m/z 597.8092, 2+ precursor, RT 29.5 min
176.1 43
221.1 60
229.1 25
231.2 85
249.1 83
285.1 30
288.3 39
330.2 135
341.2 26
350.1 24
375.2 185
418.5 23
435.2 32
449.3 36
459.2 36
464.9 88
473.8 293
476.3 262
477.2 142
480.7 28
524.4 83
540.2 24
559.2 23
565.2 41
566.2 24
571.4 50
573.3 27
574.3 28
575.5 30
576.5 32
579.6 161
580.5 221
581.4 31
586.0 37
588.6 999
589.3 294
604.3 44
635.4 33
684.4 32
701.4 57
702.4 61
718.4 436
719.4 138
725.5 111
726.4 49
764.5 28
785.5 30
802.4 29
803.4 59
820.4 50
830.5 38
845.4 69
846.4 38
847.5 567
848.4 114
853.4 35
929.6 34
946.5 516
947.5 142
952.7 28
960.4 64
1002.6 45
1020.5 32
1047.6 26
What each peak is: y2 +IR at 288.3; y3 +S at 375.2; y4 +T at 476.3; y5 +Q at 604.3; y6 +N at 718.4; y7 +E at 847.5; y8 +V at 946.5; y8^2 at 473.8; y9 +T at 1047.6; y9^2 at 524.4; b2 +FT at 249.1; b4 +VE at 477.2; b6 +NQ at 719.4; b7 +T at 820.4; b9 +SI at 1020.5; y8-18^2 at 464.9; b2-18 at 231.2; b3-18 at 330.2; b5-18 at 573.3; b5-17 at 574.3; b6-17 at 702.4; b7-18 at 802.4; b7-17 at 803.4; a2 at 221.1; a4 at 449.3; prec-18^2 at 588.6; y7 M+1 at 848.4; y8 M+1 at 947.5
Top candidate: FTVENQTSIR
Estimated probability: 99%
Could also be: none in contention
PTMs: none; Precursor error: -0.2 ppm; Explained intensity: 71%; Backbone bonds with an ion: 9 of 9; Observed mass: 1193.604 Da; Order not shown by the fragments: none

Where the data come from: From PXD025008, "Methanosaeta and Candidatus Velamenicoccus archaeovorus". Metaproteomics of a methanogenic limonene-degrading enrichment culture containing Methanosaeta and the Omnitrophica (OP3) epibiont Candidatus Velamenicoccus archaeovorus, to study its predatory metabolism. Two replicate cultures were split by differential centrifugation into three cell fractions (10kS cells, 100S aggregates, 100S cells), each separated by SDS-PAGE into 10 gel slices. Experimental condition: run type: fraction series; organism: Methanosaeta and Candidatus Velamenicoccus archaeovorus (enrichment culture); material: cells; medium: methanogenic medium with limonene as carbon source; extract: 10 000 S pellet (10kS cells); fraction: gel slice 01. Enzyme used for proteolysis: trypsin. Peptides were fragmented with CID and the spectra were recorded on LTQ Orbitrap Velos. Fragment tolerance: 0.5 m/z.